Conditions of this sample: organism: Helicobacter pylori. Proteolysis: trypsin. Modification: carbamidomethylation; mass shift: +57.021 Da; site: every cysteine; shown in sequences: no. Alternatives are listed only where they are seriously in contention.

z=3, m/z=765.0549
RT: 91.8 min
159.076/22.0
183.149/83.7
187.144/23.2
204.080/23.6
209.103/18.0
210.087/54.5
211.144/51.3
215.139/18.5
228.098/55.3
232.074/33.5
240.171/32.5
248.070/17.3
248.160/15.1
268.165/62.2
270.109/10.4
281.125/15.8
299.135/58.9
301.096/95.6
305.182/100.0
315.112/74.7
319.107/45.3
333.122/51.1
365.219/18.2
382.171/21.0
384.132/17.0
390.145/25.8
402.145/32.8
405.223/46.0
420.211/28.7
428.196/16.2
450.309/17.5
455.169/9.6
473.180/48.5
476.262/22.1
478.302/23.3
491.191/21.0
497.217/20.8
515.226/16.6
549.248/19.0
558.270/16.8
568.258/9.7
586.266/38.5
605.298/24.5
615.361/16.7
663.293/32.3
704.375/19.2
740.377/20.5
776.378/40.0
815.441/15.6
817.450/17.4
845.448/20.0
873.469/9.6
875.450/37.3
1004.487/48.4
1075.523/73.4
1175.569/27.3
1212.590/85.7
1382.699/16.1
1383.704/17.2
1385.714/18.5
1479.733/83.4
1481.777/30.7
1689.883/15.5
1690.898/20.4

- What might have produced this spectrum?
  ASCATLPLPGIHAEVLNEDGTK (prob. 99%)

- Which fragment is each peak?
  248.160 y2 | 305.182 y3 | 420.211 y4 | 549.248 y5 | 663.293 y6 | 776.378 y7 | 875.450 y8 | 1004.487 y9 | 1075.523 y10 | 1212.590 y11 | 1382.699 y13 | 1479.733 y14 | 740.377 y14^2+ | 1689.883 y16 | 845.448 y16^2+ | 159.076 b2 | 319.107 b3 | 390.145 b4 | 491.191 b5 | 301.096 b3-H2O | 473.180 b5-H2O | 586.266 b6-H2O | 183.149 LP-CO internal | 187.144 TL-CO internal | 204.080 CA-CO internal | 209.103 HA internal | 211.144 LP internal | 215.139 TL internal | 232.074 CA internal | 248.070 SC internal | 268.165 LPG internal | 315.112 CAT-H2O internal | 333.122 CAT internal | 365.219 PLPG internal | 405.223 PGIH internal | 476.262 PGIHA internal | 478.302 PLPGI internal | 615.361 PLPGIH internal | 1383.704 y13 isotope | 1690.898 y16 isotope

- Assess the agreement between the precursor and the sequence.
  Calculated m/z: 765.0546; error: +0.4 ppm.

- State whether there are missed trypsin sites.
  No missed sites.

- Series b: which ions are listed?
  b2, b3, b4 and b5.

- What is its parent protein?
  Acetyl-coenzyme A synthetase (acsA, O25686, Helicobacter pylori), residues 440 to 461.